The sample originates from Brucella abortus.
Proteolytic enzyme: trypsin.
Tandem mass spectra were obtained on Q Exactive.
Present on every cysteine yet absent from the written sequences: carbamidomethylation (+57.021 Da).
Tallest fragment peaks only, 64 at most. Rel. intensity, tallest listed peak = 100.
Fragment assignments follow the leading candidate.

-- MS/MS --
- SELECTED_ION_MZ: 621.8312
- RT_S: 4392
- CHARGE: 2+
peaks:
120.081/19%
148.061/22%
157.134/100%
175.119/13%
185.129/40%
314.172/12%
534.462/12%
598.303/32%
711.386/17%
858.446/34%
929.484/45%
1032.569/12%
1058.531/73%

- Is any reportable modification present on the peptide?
  No, none to report.

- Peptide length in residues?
  The peptide has 10 residues.

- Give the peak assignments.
  175.12 y(1) | 598.30 y(4) | 711.39 y(5) | 858.45 y(6) | 929.48 y(7) | 1058.53 y(8) | 185.13 b(2) | 314.17 b(3) | 157.13 a(2) | 120.08 immonium F

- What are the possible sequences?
  AIEAFLFFER [99%]

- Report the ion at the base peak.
  mz=157.134; ion=a(2); description=the first 2 residues (AI), charge 1+, minus CO

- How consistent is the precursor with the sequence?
  Since the calculated m/z is 621.8295, the error works out to +2.7 ppm.

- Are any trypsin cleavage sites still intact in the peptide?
  No, none.

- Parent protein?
  HPr kinase/phosphorylase C-terminal domain-containing protein (BruAb1_2067, Q57AG7), residues 145 to 154.